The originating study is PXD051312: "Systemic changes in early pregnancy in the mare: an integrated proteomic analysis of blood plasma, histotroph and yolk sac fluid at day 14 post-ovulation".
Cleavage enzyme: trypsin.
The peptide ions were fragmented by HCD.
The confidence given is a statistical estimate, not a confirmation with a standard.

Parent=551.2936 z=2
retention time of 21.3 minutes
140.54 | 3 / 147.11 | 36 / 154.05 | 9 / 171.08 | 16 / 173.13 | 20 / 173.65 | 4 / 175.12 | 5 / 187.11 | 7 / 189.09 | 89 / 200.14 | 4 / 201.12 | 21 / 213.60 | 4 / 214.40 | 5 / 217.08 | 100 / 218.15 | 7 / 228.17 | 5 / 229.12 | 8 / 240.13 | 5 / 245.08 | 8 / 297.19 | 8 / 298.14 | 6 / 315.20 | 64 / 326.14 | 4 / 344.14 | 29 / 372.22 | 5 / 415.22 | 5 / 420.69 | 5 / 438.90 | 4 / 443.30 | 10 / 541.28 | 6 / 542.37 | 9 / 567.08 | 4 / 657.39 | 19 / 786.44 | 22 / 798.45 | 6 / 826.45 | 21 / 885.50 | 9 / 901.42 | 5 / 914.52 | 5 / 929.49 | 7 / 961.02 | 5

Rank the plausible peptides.
SEVEDVKPAK, 99%

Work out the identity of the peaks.
147.11 [y1], 189.09 [a2], 200.14 [y2-H2O], 201.12 [y2-NH3], 217.08 [b2], 218.15 [y2], 228.17 [int VK], 229.12 [int EV], 245.08 [int ED], 297.19 [y3-H2O], 298.14 [b3-H2O], 315.20 [y3], 326.14 [int VED-H2O], 344.14 [int VED], 443.30 [y4], 542.37 [y5], 657.39 [y6], 786.44 [y7], 885.50 [y8]

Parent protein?
NADH dehydrogenase [ubiquinone] 1 alpha subcomplex subunit 9, mitochondrial (K9K273), residues 364 to 373; the same sequence is also encoded elsewhere (other genes: 1).

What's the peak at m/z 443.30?
The identity of the m/z 443.30 peak is y4: the last 4 residues (KPAK), charge 1+.

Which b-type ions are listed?
b2.